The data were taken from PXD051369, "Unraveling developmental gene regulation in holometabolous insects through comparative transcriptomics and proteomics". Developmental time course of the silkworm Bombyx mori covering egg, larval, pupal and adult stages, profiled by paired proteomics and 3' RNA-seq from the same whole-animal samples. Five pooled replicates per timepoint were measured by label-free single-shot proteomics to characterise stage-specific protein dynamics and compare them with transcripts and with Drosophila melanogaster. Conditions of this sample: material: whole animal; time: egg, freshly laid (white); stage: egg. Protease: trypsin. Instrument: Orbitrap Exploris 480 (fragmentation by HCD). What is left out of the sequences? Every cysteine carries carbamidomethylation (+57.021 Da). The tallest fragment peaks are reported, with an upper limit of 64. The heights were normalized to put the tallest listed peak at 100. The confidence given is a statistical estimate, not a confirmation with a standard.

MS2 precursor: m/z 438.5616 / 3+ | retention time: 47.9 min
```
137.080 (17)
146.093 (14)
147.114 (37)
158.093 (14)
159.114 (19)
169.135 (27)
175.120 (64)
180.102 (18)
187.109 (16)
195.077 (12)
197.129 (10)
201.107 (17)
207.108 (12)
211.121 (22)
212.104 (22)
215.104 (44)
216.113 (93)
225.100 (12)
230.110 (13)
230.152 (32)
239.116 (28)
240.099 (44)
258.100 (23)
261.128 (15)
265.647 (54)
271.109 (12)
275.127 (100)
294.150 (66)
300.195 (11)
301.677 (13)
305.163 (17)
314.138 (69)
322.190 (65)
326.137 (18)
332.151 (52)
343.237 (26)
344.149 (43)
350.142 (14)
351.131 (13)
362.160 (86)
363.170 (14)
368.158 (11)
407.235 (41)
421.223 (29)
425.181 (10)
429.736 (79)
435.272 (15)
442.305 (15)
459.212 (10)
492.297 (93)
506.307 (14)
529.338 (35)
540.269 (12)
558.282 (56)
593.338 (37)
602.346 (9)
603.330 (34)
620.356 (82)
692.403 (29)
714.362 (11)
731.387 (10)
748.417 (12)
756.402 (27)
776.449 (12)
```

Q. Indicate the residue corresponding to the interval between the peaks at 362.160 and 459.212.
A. Gap 97.052: proline (P), residue mass 97.053.

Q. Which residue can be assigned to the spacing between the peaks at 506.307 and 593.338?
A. The residue matching the gap of 87.031 is serine (S), residue mass 87.032.

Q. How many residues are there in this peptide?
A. It contains 11 residues.

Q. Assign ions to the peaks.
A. 147.114: y1 +K | 294.150: y2 +M[Oxidation] | 407.235: y3 +I | 506.307: y4 +V | 593.338: y5 +S | 756.402: y6 +Y | 275.127: b2 +HH | 362.160: b3 +S | 459.212: b4 +P | 230.110: b4^2 | 558.282: b5 +V | 230.152: y2-64 | 343.237: y3-64 | 442.305: y4-64 | 529.338: y5-64 | 692.403: y6-64 | 344.149: b3-18 | 540.269: b5-18 | 300.195: int SVI | 421.223: int HSPV

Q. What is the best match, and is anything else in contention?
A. HHSPVYSVIM[Oxidation]K
Assignment confidence: 0.99

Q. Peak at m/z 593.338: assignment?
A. Peak m/z 593.338 -> y5: the last 5 residues (SVIMK), charge 1+.

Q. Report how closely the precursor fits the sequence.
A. The expected m/z is 438.5605, making the error +2.4 ppm.

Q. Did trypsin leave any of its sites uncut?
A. None.

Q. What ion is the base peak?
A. m/z 275.127 is b2: the first 2 residues (HH), charge 1+.